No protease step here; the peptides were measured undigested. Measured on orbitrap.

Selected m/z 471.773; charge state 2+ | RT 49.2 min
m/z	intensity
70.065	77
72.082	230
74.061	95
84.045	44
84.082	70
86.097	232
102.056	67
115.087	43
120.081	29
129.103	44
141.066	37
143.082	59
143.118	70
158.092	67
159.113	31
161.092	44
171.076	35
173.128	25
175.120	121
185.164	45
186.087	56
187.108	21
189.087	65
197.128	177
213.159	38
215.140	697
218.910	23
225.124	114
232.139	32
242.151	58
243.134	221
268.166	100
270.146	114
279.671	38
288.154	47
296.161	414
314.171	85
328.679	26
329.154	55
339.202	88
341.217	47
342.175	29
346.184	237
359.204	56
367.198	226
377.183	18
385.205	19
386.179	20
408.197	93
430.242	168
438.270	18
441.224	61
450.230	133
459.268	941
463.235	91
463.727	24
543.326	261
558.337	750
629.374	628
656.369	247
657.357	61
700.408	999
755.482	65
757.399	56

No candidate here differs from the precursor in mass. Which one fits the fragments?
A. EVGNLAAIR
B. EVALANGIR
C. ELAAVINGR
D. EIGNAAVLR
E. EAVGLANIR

Pick C, ELAAVINGR.

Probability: 0.99
Explained peaks:
175.120	y1
232.139	y2
346.184	y3
459.268	y4
558.337	y5
279.671	y5(2+)
629.374	y6
700.408	y7
243.134	b2
314.171	b3
385.205	b4
158.092	y1-NH3
329.154	y3-NH3
225.124	b2-H2O
296.161	b3-H2O
367.198	b4-H2O
102.056	a1
215.140	a2
115.087	internal-AA-CO
143.082	internal-AA
185.164	internal-VI-CO
213.159	internal-VI
242.151	internal-AAV
72.082	V immonium
84.045	E-H2O immonium
86.097	L/I immonium